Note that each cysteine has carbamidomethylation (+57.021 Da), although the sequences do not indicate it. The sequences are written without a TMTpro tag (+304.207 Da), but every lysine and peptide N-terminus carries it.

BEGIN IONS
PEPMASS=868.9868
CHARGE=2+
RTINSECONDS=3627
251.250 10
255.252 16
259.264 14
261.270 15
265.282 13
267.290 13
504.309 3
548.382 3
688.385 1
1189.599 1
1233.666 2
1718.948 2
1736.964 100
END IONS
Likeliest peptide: GAAPSPSSETPK (prob. 90%)
Modified residues: only the fixed ones; Molecular formula: C63[13C]14H127N15[15N]4O25; Monoisotopic mass: 1735.9602 Da; Precursor error: -0.6 ppm; Matched intensity: 57%; Precursor neutral mass: 1735.959 Da; Order not shown by the fragments: G1-A3, P4-S5, P6-T10, P11-K12
Identified fragments: 548.382 -> y2, 1233.666 -> y9, 504.309 -> b3, 688.385 -> b5, 1189.599 -> b10, 1736.964 -> precursor

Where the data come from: The sample was sourced from Cricetulus griseus. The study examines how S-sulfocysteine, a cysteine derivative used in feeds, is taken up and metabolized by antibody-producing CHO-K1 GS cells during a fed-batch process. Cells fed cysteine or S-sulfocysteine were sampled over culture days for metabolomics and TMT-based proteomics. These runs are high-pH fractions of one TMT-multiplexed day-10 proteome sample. Proteins were digested with trypsin. Spectrometer: timsTOF Pro.